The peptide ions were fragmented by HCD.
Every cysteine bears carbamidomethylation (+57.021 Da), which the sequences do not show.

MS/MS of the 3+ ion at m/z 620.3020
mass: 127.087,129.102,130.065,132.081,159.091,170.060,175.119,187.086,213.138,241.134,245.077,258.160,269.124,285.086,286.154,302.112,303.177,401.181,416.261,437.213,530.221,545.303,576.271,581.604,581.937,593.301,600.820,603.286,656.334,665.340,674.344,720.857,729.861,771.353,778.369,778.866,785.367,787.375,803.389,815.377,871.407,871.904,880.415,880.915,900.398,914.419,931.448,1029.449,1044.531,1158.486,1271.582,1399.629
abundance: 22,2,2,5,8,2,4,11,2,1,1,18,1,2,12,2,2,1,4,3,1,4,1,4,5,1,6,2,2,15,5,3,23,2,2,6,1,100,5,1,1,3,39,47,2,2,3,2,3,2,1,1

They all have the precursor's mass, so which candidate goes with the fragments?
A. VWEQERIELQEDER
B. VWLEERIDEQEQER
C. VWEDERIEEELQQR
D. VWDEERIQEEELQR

The answer is VWDEERIQEEELQR, option D.

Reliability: confident
Ions assigned: y1 (175.12) | y2 (303.18) | y3 (416.26) | y4 (545.30) | y5 (674.34) | y6 (803.39) | y7 (931.45) | y8 (1044.53) | y9^2 (600.82) | y10^2 (665.34) | y11^2 (729.86) | y12^2 (787.38) | y13^2 (880.42) | b2 (286.15) | b3 (401.18) | b4 (530.22) | b12^2 (778.87) | y5-H2O (656.33) | y7-NH3 (914.42) | y11-H2O^2 (720.86) | y12-H2O^2 (778.37) | y13-H2O^2 (871.41) | y13-NH3^2 (871.90) | a2 (258.16) | int DE (245.08) | int WD (302.11) | W immonium (159.09) | y13^2 13C (880.92)